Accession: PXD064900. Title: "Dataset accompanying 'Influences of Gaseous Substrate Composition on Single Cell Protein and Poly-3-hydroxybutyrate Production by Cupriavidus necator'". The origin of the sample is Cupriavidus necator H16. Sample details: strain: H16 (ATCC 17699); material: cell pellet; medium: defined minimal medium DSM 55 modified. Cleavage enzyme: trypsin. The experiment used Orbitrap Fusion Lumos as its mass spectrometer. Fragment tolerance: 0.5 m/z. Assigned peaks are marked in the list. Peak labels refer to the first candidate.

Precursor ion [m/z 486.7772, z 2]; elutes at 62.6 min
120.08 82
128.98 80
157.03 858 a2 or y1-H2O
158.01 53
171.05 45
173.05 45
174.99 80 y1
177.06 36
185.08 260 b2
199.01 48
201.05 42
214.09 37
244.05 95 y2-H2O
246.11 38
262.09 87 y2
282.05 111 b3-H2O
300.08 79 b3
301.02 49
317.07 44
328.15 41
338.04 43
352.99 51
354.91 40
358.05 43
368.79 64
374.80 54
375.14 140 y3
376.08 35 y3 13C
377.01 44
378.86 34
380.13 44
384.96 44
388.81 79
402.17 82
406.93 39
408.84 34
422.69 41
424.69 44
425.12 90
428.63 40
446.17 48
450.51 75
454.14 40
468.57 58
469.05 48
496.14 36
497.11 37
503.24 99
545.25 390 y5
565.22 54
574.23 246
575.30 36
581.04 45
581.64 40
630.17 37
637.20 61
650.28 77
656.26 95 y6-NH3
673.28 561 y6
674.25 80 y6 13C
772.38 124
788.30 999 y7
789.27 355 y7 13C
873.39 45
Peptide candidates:
1. AIDQGLISR | very strong
Mass error: -0.2 ppm
Share of listed intensity explained: 61%
Bond coverage: 6 of 8
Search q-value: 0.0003
Stretches of unproven order: A1-I2, G5-L6